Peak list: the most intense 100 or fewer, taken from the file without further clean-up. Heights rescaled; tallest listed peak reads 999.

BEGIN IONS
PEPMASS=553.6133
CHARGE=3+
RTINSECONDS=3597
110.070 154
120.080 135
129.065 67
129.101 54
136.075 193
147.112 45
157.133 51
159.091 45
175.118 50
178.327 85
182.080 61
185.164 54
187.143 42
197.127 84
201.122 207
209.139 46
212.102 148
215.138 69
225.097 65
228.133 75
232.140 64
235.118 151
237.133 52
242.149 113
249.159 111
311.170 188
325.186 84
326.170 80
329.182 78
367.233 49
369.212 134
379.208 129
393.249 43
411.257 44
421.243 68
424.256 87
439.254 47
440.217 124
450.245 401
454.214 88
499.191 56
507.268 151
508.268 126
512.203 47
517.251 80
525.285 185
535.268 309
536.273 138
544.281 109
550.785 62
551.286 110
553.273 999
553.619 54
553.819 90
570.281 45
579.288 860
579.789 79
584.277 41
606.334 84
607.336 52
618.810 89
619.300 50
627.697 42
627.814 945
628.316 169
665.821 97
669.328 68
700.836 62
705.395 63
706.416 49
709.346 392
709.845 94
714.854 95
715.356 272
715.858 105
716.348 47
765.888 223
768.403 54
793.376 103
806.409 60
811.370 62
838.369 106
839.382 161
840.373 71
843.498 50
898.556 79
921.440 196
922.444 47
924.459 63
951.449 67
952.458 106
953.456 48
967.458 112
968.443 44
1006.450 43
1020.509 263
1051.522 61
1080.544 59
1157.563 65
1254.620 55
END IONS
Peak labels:
y(1) +R	175.118
y(2) +G	232.140
y(3) +F	379.208
y(4) +A	450.245
y(5) +E	579.288
y(7) +NL	806.409
y(8) +D	921.440
y(9) +V	1020.509
y(10) +H	1157.563
y(11) +P	1254.620
y(11)^2	627.814
y(12)^2 +Y	709.346
y(13)^2 +I	765.888
b(2) +GA	129.065
b(3) +I	242.149
b(9)	967.458
b(10) +L	1080.544
y(10)-H2O^2	570.281
y(11)-H2O^2	618.810
y(11)-NH3^2	619.300
y(12)-NH3^2	700.836
HV-CO internal	209.139
NL internal	228.133
PH internal	235.118
HV internal	237.133
imm(H)	110.070
imm(F)	120.080
imm(Y)	136.075
y(11)^2 13C	628.316
y(12)^2 13C	709.845
y(8) 13C	922.444
Suggested sequence: GAIYPHVDNLEAFGR
Match probability: 99%
Mods: none; Formula: C75H111N21O22; Calculated monoisotopic mass: 1657.8213 Da; Mass error: -1.9 ppm; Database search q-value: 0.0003

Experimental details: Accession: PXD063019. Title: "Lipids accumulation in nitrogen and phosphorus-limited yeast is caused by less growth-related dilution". Species in the dataset: Yarrowia lipolytica and Rhodotorula toruloides. Recorded for this sample: strain: IFO0880; material: cells; method: label-free data-dependent acquisition, Orbitrap Fusion Lumos. The proteins were cleaved with trypsin. Fragmentation used: HCD.